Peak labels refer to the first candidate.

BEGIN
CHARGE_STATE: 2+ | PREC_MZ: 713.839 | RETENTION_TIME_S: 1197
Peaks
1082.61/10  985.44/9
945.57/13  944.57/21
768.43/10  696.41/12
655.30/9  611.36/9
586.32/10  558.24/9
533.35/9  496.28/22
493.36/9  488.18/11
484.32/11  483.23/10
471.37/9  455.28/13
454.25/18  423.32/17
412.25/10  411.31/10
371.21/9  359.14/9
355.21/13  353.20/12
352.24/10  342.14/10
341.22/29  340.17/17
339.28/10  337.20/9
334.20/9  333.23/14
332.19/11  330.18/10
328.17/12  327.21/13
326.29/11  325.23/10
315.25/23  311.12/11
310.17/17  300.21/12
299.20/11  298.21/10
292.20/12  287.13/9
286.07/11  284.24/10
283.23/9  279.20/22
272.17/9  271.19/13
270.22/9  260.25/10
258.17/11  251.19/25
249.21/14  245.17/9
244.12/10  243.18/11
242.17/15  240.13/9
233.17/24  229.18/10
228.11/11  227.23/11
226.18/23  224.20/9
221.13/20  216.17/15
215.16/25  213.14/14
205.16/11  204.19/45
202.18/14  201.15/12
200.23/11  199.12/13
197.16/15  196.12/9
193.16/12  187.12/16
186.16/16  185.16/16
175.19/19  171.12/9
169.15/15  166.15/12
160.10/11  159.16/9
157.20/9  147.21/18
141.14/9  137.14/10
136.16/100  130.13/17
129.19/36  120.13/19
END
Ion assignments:
ion	m/z
y1 +K	147.21
y2 +G	204.19
y3 +E	333.23
y4 +Y	496.28
y8	944.57
b2 +MT	233.17
b4 +IH	483.23
b6 +GD	655.30
b7 +L	768.43
y1-H2O	129.19
y2-H2O	186.16
y2-NH3	187.12
y3-H2O	315.25
b2-H2O	215.16
imm. Y	136.16
y8 M+1	945.57
Best candidate: MTIHGDLYYEGK, near certain, 99%
Formula: C64H95N15O20S
Intensity explained: 28%
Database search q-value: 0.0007
Protein's organism: Apis mellifera
Observed mass: 1425.663 Da
Residues whose order the peaks leave open: M1-T2, I3-H4, G5-D6

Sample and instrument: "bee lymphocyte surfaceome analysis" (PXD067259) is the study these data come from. Origin (species): Apis mellifera. The study maps the cell surface proteome (surfaceome) of honey bee hemocytes to catalogue proteins that mediate immune cell interactions. Hemocytes were shaved with trypsin to release surface peptides, which were analysed by shotgun proteomics alongside transcriptomics. Conditions of this sample: material: hemocytes; extract: cell-surface tryptic shaving peptides. Digestion protease: trypsin. Spectra from Orbitrap Exploris 240, fragmentation method HCD. MS2 resolution: low (0.5 m/z tolerance).